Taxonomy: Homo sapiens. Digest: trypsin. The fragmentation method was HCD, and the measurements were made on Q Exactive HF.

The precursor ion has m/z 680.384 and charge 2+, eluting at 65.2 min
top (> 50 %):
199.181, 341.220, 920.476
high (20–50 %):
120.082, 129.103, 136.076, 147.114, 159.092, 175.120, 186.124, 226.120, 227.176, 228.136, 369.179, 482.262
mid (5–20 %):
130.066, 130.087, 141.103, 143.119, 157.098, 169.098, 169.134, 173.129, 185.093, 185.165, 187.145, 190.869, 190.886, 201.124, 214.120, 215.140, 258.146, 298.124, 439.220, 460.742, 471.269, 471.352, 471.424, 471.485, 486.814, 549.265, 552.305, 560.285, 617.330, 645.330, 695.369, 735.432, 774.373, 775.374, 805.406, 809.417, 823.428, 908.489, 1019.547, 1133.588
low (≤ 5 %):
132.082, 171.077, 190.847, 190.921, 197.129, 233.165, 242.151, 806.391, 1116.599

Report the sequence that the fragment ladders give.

The precursor, m/z 680.384 with charge state 2+, has neutral mass 1358.753 Da.

From a start of water plus a proton (19.018), the y ions read from the C-terminal end:
y1 147.114: +128.096 = K
y3 439.220: +292.106 = a mass that would fit E + Y
y4 552.305: +113.085 = L/I
y5 695.369: +143.064 = E(+14.02)
y6 823.428: +128.059 = Q
y7 920.476: +97.048 = P
y8 1019.547: +99.071 = V
y9 1133.588: +114.041 = N
Difference between MH+ and the last y ion: 226.17 = a mass that would fit L/I + L/I

b series from the N-terminal end, starting value H+ (1.007):
b2 227.176: +226.169 = a mass that would fit L/I + L/I
b3 341.220: +114.044 = N

Result: <226.169>NVPQE[+14.0157]L<292.106>K, incomplete where a mass is shown. Each L may be isoleucine.

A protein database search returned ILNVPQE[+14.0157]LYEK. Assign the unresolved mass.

The gap of 226.169 is IL, calculated 226.168.
The gap of 292.106 is YE, calculated 292.106.
The peptide's calculated mass is 1358.745 Da.

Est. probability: 90%
Explained peaks: y7 = 920.476, a2 = 199.181, b3 = 341.220, b2 = 227.176, imm(Y) = 136.076, int(PQE[+14.0157]) = 369.179, y1-H2O = 129.103, int(PQ) = 226.120, int(NV-CO) = 186.124, int(PQE[+14.0157]L) = 482.262, y1 = 147.114, int(LN) = 228.136, y5 = 695.369, y9 = 1133.588, y4 = 552.305, y1-NH3 = 130.087, int(PQE[+14.0157]LY) = 645.330, int(PQE[+14.0157]LYE) = 774.373, int(VP-CO) = 169.134, y3 = 439.220, y7++ = 460.742, y8 = 1019.547, y2-H2O = 258.146, int(NV) = 214.120, y6 = 823.428, y6-H2O = 805.406, y6-NH3 = 806.391, int(VP) = 197.129